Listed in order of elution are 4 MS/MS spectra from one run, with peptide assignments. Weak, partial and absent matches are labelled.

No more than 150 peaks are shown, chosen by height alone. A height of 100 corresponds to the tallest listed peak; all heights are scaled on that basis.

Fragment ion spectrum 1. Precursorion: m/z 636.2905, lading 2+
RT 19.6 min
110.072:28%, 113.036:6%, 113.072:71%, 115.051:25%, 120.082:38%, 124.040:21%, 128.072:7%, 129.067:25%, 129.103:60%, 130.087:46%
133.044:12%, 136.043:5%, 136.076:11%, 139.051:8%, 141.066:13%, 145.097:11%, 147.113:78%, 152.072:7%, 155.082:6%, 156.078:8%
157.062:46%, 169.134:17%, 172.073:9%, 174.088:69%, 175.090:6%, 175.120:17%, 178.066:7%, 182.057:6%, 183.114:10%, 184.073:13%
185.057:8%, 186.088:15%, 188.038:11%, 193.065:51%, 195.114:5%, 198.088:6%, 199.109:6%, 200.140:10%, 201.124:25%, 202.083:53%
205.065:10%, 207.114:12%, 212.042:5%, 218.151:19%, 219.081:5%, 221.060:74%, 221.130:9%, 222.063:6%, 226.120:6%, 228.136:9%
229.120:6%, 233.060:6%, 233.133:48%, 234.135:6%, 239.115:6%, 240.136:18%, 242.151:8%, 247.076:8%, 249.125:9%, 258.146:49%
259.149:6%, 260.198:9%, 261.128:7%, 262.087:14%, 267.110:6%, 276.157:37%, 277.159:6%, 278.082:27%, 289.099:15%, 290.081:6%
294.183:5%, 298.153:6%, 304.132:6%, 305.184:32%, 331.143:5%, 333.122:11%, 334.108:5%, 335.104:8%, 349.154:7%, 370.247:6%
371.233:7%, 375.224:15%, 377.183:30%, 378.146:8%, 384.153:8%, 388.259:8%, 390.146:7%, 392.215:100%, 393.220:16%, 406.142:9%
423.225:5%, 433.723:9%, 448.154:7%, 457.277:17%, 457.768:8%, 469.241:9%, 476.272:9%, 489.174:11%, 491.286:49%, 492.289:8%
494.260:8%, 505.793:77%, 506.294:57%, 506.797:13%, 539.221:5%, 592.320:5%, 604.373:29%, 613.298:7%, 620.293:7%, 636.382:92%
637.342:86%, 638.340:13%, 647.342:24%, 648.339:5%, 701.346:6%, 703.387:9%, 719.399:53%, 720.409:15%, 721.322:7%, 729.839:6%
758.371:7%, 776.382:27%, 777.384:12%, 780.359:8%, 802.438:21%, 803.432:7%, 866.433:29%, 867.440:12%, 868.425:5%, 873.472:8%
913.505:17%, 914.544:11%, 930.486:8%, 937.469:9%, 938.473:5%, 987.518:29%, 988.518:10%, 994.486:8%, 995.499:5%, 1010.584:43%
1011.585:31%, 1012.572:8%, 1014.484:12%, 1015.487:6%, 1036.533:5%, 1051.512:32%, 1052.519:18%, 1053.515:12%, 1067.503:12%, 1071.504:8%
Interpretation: GM[Dioxidation]GGAM[Oxidation]DLVSSAK
Confidence in the match: probable
Alternatives: none
PTMs: dioxidation on M2 and oxidation on M6; Calculated mass: 1270.5533 Da; Precursor mass error: +10.3 ppm; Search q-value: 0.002; Species: Homo sapiens; Measured neutral mass: 1270.566 Da
Annotated peaks: 147.113 y1; 218.151 y2; 305.184 y3; 392.215 y4; 491.286 y5; 604.373 y6; 719.399 y7; 866.433 y8; 433.723 y8++; 937.469 y9; 469.241 y9++; 994.486 y10; 1051.512 y11; 221.060 b2; 278.082 b3; 335.104 b4; 406.142 b5; 129.103 y1-H2O; 130.087 y1-NH3; 200.140 y2-H2O; 201.124 y2-NH3; 802.438 y8-CH4SO; 873.472 y9-CH4SO; 987.518 y11-CH4SO; 193.065 a2; 378.146 a5; 186.088 int. GGA; 333.122 int. GGAM[Oxidation]; 334.108 int. AM[Oxidation]D; 222.063 b2 isotope; 393.220 y4 isotope; 492.289 y5 isotope; 867.440 y8 isotope; 938.473 y9 isotope; 988.518 y11-CH4SO isotope; 1052.519 y11 isotope; 1053.515 y11 2nd isotope

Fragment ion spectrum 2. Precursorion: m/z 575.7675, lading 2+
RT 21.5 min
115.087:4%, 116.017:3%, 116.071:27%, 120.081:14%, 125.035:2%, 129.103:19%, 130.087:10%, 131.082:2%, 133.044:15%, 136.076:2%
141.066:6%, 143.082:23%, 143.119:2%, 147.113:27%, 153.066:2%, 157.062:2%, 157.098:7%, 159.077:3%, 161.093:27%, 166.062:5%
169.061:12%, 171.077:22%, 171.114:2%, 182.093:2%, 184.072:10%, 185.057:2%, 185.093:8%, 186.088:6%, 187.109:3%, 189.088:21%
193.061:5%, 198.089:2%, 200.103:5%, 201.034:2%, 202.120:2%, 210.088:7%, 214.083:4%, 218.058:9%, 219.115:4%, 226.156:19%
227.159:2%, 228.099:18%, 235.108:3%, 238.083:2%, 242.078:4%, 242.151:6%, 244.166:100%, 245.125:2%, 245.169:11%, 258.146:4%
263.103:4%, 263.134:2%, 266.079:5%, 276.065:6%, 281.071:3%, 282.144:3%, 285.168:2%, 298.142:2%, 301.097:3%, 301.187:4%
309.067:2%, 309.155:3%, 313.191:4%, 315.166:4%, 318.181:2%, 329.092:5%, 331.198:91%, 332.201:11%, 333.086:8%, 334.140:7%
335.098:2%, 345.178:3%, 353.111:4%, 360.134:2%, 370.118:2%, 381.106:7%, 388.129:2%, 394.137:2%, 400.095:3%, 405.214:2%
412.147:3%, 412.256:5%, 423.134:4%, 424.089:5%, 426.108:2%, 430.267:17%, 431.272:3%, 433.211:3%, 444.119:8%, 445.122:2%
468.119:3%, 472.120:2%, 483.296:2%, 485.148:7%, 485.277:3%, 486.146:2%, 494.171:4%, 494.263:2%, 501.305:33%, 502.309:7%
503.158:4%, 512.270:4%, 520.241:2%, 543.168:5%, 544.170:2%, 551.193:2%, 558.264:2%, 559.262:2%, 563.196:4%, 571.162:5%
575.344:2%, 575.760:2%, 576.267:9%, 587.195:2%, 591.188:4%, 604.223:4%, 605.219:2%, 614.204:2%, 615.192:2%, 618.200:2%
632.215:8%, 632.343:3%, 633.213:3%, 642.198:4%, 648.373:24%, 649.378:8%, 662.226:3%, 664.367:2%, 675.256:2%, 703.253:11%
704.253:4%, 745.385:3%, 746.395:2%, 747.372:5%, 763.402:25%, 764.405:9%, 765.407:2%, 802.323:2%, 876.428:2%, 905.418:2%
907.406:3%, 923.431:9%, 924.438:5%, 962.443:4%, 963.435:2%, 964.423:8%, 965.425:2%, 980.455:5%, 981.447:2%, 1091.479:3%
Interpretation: S[Dehydrated]TGC[Carbamidomethyl]DFAVSPK
Confidence in the match: uncertain
Alternatives: ST[Dehydrated]GC[Carbamidomethyl]DFAVSPK (uncertain)
Species: Homo sapiens; Measured neutral mass: 1149.520 Da
Annotated peaks under the best match: 147.113 y1; 244.166 y2; 331.198 y3; 430.267 y4; 501.305 y5; 648.373 y6; 763.402 y7; 923.431 y8; 980.455 y9; 171.077 b2; 228.099 b3; 388.129 b4; 503.158 b5; 129.103 y1-H2O; 130.087 y1-NH3; 226.156 y2-H2O; 313.191 y3-H2O; 412.256 y4-H2O; 483.296 y5-H2O; 242.151 y5-H2O++; 745.385 y7-H2O; 905.418 y8-H2O; 962.443 y9-H2O; 153.066 b2-H2O; 210.088 b3-H2O; 370.118 b4-H2O; 485.148 b5-H2O; 632.215 b6-H2O; 703.253 b7-H2O; 802.323 b8-H2O; 143.082 a2; 200.103 a3; 360.134 a4; 131.082 int. TG-CO; 141.066 int. TG-H2O; 143.119 int. AV-CO; 157.098 int. SP-CO; 159.077 int. TG; 171.114 int. AV; 185.093 int. SP; 187.109 int. VS; 218.058 int. GC[Carbamidomethyl]; 219.115 int. FA; 235.108 int. DF-CO; 258.146 int. AVS; 263.103 int. DF; 276.065 int. C[Carbamidomethyl]D; 318.181 int. FAV; 333.086 int. GC[Carbamidomethyl]D; 334.140 int. DFA; 405.214 int. FAVS; 423.134 int. C[Carbamidomethyl]DF; 433.211 int. DFAV; 494.171 int. C[Carbamidomethyl]DFA; 120.081 imm(F); 133.044 imm(C(cam)); 227.159 y2-H2O isotope; 245.169 y2 isotope; 332.201 y3 isotope; 431.272 y4 isotope; 502.309 y5 isotope; 633.213 b6-H2O isotope; 649.378 y6 isotope; 704.253 b7-H2O isotope; 746.395 y7-H2O isotope; 764.405 y7 isotope; 765.407 y7 2nd isotope; 924.438 y8 isotope

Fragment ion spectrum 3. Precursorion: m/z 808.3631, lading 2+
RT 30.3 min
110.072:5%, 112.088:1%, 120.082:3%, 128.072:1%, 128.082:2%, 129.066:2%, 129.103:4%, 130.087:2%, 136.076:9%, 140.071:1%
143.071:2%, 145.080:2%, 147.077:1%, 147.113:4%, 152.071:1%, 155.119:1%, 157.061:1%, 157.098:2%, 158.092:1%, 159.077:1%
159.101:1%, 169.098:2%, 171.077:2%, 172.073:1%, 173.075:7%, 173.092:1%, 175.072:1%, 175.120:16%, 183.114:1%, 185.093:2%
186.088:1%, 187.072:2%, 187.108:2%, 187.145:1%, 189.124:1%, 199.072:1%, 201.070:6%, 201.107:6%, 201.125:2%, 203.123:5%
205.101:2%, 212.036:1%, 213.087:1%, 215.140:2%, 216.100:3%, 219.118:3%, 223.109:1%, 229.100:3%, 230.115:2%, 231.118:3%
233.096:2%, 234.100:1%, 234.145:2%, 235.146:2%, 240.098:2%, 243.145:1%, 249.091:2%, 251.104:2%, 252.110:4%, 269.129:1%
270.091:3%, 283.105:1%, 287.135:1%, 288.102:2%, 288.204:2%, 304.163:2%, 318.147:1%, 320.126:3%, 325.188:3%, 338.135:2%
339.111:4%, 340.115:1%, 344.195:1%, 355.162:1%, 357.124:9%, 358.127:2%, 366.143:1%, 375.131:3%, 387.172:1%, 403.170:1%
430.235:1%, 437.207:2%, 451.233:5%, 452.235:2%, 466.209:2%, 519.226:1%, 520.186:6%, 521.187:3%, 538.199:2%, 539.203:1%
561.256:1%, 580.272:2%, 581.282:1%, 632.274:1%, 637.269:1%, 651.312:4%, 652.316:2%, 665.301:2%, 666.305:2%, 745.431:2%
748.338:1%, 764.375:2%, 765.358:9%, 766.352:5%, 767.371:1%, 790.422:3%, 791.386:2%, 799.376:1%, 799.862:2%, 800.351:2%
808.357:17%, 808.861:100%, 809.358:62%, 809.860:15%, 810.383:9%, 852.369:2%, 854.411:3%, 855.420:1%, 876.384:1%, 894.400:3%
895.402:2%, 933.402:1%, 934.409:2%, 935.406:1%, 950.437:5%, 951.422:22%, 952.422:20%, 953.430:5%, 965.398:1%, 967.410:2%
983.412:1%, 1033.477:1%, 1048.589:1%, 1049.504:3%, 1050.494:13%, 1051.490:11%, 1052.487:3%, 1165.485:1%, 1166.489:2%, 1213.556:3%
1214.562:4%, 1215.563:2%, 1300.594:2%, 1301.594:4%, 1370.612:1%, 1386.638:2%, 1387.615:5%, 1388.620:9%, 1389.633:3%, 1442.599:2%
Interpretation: unidentified
Measured neutral mass: 1614.712 Da

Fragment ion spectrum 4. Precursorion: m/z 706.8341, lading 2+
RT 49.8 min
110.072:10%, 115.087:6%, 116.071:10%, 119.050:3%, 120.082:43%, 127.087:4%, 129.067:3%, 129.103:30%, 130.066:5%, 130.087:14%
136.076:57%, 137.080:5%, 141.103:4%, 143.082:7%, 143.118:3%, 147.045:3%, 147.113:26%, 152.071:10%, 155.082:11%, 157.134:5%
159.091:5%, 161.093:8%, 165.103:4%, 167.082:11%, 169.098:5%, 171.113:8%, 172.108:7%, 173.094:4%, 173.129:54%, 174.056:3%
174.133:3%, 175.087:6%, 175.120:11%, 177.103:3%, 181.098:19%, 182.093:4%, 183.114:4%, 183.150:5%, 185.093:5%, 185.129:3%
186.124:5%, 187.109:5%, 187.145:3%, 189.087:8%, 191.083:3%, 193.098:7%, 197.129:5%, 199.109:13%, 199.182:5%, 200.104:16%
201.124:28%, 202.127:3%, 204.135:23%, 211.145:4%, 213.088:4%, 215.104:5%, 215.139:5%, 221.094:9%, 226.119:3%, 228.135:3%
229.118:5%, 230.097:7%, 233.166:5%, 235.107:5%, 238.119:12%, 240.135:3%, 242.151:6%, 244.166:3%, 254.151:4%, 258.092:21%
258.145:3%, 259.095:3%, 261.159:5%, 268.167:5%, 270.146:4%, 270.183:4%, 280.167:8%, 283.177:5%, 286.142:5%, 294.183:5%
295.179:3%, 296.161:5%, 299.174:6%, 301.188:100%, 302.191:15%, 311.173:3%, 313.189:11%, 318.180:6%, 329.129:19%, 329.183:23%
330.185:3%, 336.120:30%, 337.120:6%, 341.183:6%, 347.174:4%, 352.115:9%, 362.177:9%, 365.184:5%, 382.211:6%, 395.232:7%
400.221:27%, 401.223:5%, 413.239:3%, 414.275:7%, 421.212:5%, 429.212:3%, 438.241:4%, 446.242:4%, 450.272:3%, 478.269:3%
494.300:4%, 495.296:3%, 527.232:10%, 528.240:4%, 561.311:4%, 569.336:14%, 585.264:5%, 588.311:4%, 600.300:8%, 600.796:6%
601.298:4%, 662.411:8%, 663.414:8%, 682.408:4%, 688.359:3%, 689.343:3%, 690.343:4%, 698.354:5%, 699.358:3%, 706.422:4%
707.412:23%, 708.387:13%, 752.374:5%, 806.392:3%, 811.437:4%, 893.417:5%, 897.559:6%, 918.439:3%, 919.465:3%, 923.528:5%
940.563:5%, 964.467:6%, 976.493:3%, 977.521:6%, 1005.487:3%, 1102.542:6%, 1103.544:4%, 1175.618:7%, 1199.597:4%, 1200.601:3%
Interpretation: YGDLANW[Dioxidation]M[Oxidation]IPGK
Confidence in the match: probable
Alternatives: none
PTMs: dioxidation on W7 and oxidation on M8; Calculated mass: 1411.6442 Da; Precursor mass error: +6.7 ppm; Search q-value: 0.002; Measured neutral mass: 1411.654 Da
Annotated peaks: 147.113 y1; 204.135 y2; 301.188 y3; 414.275 y4; 561.311 y5; 893.417 y7; 964.467 y8; 221.094 b2; 336.120 b3; 129.103 y1-H2O; 130.087 y1-NH3; 186.124 y2-H2O; 187.109 y2-NH3; 283.177 y3-H2O; 193.098 a2; 268.167 int. IPG; 286.142 int. GDL; 299.174 int. LAN; 136.076 imm(Y); 159.091 imm(W); 137.080 imm(Y) isotope; 302.191 y3 isotope; 337.120 b3 isotope

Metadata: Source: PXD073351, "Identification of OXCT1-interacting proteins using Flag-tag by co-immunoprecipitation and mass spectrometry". organism=Homo sapiens. Flag immunoprecipitation from Huh7 cells, Flag peptide elution, SDS-PAGE with Coomassie staining, band excision, TCEP reduction, iodoacetamide alkylation, in-gel trypsin digestion; LC-MS/MS on Q Exactive HF-X. Sample details: strain: Huh7; material: cells; extract: Flag immunoprecipitate, in-gel trypsin digest. Protein digestion was performed with trypsin. How were the spectra acquired? On Q Exactive HF-X, using HCD.